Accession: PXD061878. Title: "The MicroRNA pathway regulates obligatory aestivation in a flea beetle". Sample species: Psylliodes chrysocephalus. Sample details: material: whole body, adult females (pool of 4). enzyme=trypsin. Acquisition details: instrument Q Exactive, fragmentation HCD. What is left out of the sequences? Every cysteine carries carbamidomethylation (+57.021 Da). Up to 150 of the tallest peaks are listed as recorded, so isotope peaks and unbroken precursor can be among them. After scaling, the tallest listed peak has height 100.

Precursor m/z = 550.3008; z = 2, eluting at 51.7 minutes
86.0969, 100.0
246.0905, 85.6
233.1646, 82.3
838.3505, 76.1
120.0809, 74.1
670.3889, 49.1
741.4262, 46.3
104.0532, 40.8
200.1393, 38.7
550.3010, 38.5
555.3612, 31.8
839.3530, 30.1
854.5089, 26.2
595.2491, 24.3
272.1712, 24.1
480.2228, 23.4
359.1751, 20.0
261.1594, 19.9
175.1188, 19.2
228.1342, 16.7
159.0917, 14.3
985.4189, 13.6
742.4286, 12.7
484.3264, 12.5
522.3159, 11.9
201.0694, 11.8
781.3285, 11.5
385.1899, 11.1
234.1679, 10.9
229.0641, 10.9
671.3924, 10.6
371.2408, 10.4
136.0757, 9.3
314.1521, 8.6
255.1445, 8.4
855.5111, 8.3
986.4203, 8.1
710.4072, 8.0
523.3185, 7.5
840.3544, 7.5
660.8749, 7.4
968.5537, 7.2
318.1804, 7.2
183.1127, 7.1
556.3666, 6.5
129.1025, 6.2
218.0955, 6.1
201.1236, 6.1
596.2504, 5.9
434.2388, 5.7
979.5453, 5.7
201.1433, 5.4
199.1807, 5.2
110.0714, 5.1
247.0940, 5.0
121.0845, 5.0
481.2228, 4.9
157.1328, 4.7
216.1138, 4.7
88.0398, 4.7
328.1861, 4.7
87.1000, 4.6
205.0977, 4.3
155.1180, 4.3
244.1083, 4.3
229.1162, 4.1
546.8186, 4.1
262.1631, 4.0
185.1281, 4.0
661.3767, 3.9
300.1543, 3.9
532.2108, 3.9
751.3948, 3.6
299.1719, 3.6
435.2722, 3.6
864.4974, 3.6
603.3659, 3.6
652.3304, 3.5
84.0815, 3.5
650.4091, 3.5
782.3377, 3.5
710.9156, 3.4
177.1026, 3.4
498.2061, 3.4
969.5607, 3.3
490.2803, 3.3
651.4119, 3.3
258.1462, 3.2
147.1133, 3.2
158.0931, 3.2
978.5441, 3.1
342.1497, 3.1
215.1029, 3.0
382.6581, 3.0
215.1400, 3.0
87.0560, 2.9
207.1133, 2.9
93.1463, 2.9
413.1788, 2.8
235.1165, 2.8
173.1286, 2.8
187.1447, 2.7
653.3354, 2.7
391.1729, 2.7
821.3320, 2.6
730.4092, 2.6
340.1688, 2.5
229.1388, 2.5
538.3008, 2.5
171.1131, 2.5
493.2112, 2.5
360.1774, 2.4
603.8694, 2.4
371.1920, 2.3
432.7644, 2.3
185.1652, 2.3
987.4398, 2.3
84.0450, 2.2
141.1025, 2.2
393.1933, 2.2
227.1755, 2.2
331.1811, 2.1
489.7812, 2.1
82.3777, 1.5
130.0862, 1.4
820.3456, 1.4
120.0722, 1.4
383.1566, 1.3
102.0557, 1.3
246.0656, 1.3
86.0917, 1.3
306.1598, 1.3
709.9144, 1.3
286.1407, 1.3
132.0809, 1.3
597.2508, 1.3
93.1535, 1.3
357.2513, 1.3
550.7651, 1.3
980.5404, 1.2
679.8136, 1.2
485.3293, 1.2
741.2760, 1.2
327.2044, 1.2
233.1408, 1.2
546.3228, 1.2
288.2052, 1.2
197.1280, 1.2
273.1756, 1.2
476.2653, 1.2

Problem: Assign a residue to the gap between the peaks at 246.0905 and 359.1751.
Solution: A difference of 113.0846 is observed; it matches leucine or isoleucine (L/I), residue mass 113.0841.

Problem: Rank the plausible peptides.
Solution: {"MNLADALVPR": "99%"}

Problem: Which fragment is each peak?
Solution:
* 86.0969 = immonium L/I
* 87.0560 = immonium N
* 87.1000 = immonium L/I 13C
* 88.0398 = immonium D
* 104.0532 = immonium M
* 157.1328 = int(LA-CO)
* 158.0931 = y_1-NH3
* 175.1188 = y_1
* 185.1281 = int(LA)
* 197.1280 = int(VP)
* 200.1393 = int(NL-CO)
* 201.1433 = int(NL-CO) 13C
* 218.0955 = a_2
* 228.1342 = int(NL)
* 229.0641 = b_2-NH3
* 229.1388 = int(NL) 13C
* 246.0905 = b_2
* 247.0940 = b_2 13C
* 255.1445 = y_2-NH3
* 272.1712 = y_2
* 273.1756 = y_2 13C
* 299.1719 = int(NLA)
* 300.1543 = int(LAD)
* 331.1811 = a_3
* 342.1497 = b_3-NH3
* 359.1751 = b_3
* 360.1774 = b_3 13C
* 371.1920 = int(LADA)
* 371.2408 = y_3
* 476.2653 = y_9-NH3^2
* 484.3264 = y_4
* 485.3293 = y_4 13C
* 550.3010 = precursor^2
* 555.3612 = y_5
* 556.3666 = y_5 13C
* 670.3889 = y_6
* 671.3924 = y_6 13C
* 741.4262 = y_7
* 742.4286 = y_7 13C
* 854.5089 = y_8
* 855.5111 = y_8 13C
* 968.5537 = y_9
* 969.5607 = y_9 13C
Apparently also in the isolation window: LFGWDSSMR (2+, m/z 549.76): b_2 261.1594, y_2 306.1598, b_3 318.1804, y_3 393.1933, y_4 480.2228, y_5 595.2491, y_6 781.3285, y_7 838.3505, y_8 985.4189